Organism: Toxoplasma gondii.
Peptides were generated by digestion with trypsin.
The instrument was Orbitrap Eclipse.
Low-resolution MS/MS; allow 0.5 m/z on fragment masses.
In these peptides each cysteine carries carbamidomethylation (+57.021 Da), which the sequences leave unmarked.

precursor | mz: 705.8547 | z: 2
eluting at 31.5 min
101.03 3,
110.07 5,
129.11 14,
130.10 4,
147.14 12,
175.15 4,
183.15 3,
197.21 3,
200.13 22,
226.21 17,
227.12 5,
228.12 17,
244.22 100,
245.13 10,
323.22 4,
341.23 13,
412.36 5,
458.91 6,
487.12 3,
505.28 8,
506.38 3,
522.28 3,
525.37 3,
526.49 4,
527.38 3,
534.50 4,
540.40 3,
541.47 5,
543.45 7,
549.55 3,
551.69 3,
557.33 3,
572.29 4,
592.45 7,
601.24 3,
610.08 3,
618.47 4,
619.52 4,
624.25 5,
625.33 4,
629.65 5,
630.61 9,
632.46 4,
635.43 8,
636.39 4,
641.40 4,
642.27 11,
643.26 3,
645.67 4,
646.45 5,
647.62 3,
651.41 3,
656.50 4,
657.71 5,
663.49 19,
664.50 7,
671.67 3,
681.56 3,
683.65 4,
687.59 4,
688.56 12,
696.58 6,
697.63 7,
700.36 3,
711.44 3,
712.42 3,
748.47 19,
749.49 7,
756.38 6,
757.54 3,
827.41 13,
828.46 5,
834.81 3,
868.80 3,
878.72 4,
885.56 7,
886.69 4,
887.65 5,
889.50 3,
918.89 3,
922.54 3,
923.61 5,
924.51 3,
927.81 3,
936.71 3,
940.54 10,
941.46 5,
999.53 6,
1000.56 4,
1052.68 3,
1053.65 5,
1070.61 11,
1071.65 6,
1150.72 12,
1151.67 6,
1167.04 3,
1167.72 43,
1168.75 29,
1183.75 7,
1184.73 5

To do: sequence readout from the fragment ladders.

From precursor m/z 705.8547 and charge 2+, the neutral mass comes to 1409.695 Da.

The y ladder begins at 19.018 (water plus a proton) and is read from the C-terminus:
y1 147.14: +128.12 = K/Q
y2 244.22: +97.08 = P
y4 522.28: +278.06 = a mass that would fit D + Y, or F + M, or M + M(+15.99)
y5 651.41: +129.13 = E
y6 748.47: +97.06 = P
y7 885.56: +137.09 = H
y8 999.53: +113.97 = N
y9 1070.61: +71.08 = A
y10 1183.75: +113.14 = L/I
Beyond the last y ion, up to the whole peptide (MH+): 226.95 = a mass that would fit A + R, or K/Q + V, or L/I + N

Take a proton (1.007) as the start and read the b series from the N-terminus:
b2 228.12: +227.11 = a mass that would fit A + R, or K/Q + V, or L/I + N
b4 412.36: +184.24 = a mass that would fit A + L/I, or P + S
b5 526.49: +114.13 = N
b6 663.49: +137.00 = H
b8 889.50: +226.01 = a mass that would fit E + P, or L/I + L/I
b10 1167.72: +278.22 = a mass that would fit D + Y, or F + M, or M + M(+15.99)
Subtracting water and the last b ion from MH+: 224.97 = a mass that would fit K/Q + P

From these steps alone: (227.11 Da)LANHPE(278.22 Da)P(K/Q). Read L as L or I.

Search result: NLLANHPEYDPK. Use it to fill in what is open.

227.11 Da is NL, whose residues add up to 227.127.
278.22 Da is YD, whose residues add up to 278.090.
The peptide's calculated mass is 1409.694 Da.

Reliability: confident
Matched peaks:
y2	244.22
b10	1167.72
b10 iso1	1168.75
a2	200.13
b6	663.49
y6	748.47
b2	228.12
y2-H2O	226.21
y1-H2O	129.11
b3 or y3-H2O	341.23
b10-NH3	1150.72
y1	147.14
y9	1070.61
a6	635.43
y4-NH3	505.28
b6 iso1	664.50
y10	1183.75
y6 iso1	749.49
y7	885.56
b10-NH3 iso1	1151.67
y9 iso1	1071.65
y8	999.53
b4	412.36
b6-NH3	646.45
y10 iso1	1184.73
H immonium	110.07
y8 iso1	1000.56
b5	526.49
y7 iso1	886.69
b3-H2O	323.22
b8	889.50
y4	522.28
y5	651.41
y4-NH3 iso1	506.38